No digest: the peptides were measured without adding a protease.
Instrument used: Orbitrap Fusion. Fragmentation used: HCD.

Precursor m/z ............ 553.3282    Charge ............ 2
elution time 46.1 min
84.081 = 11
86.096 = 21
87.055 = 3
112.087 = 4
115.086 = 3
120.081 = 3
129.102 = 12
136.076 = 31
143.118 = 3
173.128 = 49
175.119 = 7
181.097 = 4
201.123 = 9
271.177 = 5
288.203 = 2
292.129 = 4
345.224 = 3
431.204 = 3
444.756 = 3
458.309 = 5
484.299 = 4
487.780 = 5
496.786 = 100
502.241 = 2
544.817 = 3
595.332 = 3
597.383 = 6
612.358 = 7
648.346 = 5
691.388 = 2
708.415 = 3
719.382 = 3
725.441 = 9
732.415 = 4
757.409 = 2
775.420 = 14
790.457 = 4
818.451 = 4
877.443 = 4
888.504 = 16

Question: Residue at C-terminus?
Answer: Residue: leucine or isoleucine (L/I).

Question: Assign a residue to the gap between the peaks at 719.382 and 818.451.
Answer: The observed gap, 99.069, agrees with the residue mass of valine (V), 99.068.

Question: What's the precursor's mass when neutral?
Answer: It comes to 1104.642 Da, via (m/z − 1.00728) × 2.

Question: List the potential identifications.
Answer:
* SLYQRAVRL (prob. 98%)

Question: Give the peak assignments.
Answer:
86.096 → imm. L/I
112.087 → imm. R-17
136.076 → imm. Y
173.128 → a2
201.123 → b2
271.177 → y2-17
288.203 → y2
292.129 → YQ internal
444.756 → y7-17^2+
458.309 → y4
487.780 → b8^2+
544.817 → parent-17^2+
597.383 → y5-17
648.346 → b5
691.388 → a6
719.382 → b6
725.441 → y6-17
790.457 → a7
818.451 → b7
888.504 → y7-17

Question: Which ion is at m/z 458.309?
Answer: Ion y4 is the peak at m/z 458.309: the last 4 residues (AVRL), charge 1+.

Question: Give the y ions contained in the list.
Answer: y2 and y4.